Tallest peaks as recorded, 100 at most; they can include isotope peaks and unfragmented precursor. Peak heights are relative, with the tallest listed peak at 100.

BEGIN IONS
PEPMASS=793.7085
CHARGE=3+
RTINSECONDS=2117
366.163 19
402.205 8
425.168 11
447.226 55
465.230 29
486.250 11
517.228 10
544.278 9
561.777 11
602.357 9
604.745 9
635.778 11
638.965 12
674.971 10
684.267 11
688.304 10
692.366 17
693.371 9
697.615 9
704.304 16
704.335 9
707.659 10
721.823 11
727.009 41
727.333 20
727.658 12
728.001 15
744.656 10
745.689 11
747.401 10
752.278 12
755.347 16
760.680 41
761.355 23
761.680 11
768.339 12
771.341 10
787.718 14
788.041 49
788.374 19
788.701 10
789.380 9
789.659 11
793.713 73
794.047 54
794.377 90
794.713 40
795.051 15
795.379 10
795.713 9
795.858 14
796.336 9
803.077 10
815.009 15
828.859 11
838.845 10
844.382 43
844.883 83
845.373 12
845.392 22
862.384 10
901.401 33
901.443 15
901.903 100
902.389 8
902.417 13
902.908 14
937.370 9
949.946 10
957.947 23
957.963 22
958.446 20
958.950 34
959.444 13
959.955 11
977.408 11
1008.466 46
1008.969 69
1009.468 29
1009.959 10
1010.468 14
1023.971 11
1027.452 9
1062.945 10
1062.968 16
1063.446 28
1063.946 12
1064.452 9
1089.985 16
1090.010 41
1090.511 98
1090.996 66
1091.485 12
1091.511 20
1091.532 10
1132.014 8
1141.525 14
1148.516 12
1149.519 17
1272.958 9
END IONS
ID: VTYTINPSSHC(+57.02)NPNHLSYFK, probability 90%
Modified residues: carbamidomethylation on C11
Molecular formula: C106H155N29O32S
Organism: Homo sapiens
Neutral mass: 2378.104 Da
Residues whose order the peaks leave open: V1-T2, S8-L16, S17-K20
Matched peaks: y4 = 544.278, y13++ = 795.858, y14++ = 844.382, y15++ = 901.401, y16++ = 957.947, y17++ = 1008.466, y18++ = 1090.010, y18+++ = 727.009, b4 = 465.230, b6 = 692.366, y19-NH3++ = 1132.014, b4-H2O = 447.226, b13-H2O++ = 727.333, prec-H2O+++ = 787.718, prec-NH3+++ = 788.041, prec+++ = 793.713, internal TYT = 366.163, b6 iso1 = 693.371, prec-NH3+++ iso1 = 788.374, prec-NH3+++ iso2 = 788.701, prec+++ iso1 = 794.047, prec+++ iso2 = 794.377, prec+++ iso3 = 794.713, y14++ iso1 = 844.883, y14++ iso2 = 845.392, y16++ iso1 = 958.446, y16++ iso2 = 958.950, y16++ iso3 = 959.444, y17++ iso1 = 1008.969, y17++ iso2 = 1009.468, y18++ iso1 = 1090.511

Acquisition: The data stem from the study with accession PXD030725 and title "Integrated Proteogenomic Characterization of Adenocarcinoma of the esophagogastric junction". Sample organism: Homo sapiens. Experimental condition: material: esophagogastric junction tissue. Proteins were digested with trypsin. Instrument: autoflex.